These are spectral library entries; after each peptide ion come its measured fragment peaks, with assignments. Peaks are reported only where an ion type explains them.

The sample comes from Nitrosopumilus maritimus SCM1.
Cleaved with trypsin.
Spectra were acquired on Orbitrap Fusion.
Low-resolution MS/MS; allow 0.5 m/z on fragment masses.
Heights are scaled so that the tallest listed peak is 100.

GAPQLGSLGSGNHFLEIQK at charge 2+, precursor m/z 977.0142
#1 226.1|39 = b3
#2 275.2|9 = y2
#3 388.3|14 = y3
#4 439.2|8 = a5
#5 450.2|9 = b5-NH3
#6 467.3|17 = b5
#7 517.4|13 = y4
#8 593.4|10 = b7-H2O
#9 800.5|8 = y15++
#10 904.0|14 = b18++ or y17-H2O++
#11 913.0|100 = y17++
#12 914.5|10 = y7
#13 968.0|14 = precursor-H2O++
#14 1085.6|16 = y9
#15 1172.7|13 = y10
#16 1229.7|48 = y11
#17 1230.6|13 = y11 iso1
#18 1325.8|9 = y12-NH3
#19 1342.8|19 = y12
#20 1343.8|10 = y12 iso1
#21 1429.8|16 = y13
#22 1486.8|44 = y14
#23 1487.9|26 = y14 iso1
#24 1565.8|10 = b16
#25 1599.9|14 = y15
#26 1678.9|14 = b17
Probability: 99%